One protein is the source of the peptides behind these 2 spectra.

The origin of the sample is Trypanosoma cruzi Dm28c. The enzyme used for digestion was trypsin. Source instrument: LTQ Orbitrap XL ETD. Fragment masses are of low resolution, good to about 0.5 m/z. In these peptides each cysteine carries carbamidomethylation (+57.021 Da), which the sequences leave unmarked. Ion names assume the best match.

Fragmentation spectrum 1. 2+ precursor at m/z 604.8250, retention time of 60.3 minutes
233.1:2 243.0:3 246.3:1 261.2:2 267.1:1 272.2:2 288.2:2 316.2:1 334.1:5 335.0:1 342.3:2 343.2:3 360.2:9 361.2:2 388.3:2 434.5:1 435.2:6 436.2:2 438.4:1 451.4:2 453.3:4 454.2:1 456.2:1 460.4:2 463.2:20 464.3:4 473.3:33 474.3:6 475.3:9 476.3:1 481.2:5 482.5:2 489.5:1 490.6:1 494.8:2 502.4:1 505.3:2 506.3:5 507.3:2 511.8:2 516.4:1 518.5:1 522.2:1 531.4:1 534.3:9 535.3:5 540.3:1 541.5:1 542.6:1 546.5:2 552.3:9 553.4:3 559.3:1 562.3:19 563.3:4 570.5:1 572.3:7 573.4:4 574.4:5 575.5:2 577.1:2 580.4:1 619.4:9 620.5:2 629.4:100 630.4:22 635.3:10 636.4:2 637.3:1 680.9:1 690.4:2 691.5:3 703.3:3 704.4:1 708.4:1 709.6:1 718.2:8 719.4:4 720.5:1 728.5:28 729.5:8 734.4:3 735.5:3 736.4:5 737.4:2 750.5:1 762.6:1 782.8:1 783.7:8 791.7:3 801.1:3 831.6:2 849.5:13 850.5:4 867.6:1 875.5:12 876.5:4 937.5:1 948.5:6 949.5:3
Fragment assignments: 629.4 -> y6, 473.3 -> y4, 728.5 -> y7, 630.4 -> y6 isotope, 463.2 -> b4-H2O, 562.3 -> b5-H2O, 849.5 -> b8, 875.5 -> y8, 360.2 -> y3, 552.3 -> a5, 619.4 -> b6-H2O, 729.5 -> y7 isotope, 572.3 -> y5, 474.3 -> y4 isotope, 736.4 -> b7, 481.2 -> b4, 334.1 -> b3, 876.5 -> y8 isotope, 850.5 -> b8 isotope, 453.3 -> a4, 563.3 -> b5-H2O isotope, 573.4 -> y5 isotope, 464.3 -> b4-H2O isotope, 343.2 -> y3-NH3, 620.5 -> b6-H2O isotope, 361.2 -> y3 isotope, 737.4 -> b7 isotope
Rank 1: EGFFVGVLNAR
P(correct): 0.99
Lower-ranked matches: none close

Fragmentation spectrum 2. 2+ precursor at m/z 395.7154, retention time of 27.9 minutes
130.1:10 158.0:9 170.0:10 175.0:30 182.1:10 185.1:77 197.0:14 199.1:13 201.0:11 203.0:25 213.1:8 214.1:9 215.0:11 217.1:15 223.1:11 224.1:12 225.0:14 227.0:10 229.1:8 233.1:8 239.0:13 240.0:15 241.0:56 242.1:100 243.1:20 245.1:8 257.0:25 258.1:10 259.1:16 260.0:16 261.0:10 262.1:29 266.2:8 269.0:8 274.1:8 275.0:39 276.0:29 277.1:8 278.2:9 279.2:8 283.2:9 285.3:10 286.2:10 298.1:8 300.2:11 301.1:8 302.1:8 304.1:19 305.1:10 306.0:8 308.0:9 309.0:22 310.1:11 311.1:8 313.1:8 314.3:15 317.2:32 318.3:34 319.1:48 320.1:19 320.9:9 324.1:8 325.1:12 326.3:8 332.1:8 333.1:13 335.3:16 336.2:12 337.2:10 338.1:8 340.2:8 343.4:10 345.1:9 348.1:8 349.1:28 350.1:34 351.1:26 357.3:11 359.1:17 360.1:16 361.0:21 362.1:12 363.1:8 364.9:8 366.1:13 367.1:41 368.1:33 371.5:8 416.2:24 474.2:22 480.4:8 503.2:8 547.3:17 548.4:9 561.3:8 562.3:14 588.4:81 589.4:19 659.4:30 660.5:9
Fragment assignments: 588.4 -> y5, 185.1 -> b2-H2O, 317.2 -> b3, 659.4 -> y6, 175.0 -> y1 or a2, 262.1 -> y2, 203.0 -> b2, 416.2 -> b4, 474.2 -> y4, 589.4 -> y5 isotope, 660.5 -> y6 isotope, 245.1 -> y2-NH3
Rank 1: MANVLSR
P(correct): 0.99
Lower-ranked matches: none close

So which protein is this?
AB hydrolase-1 domain-containing protein (TCDM_00679, V5BBC2).

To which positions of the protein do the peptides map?
MANVLSR (156-162), EGFFVGVLNAR (163-173).

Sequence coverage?
18 of its 427 residues (4%).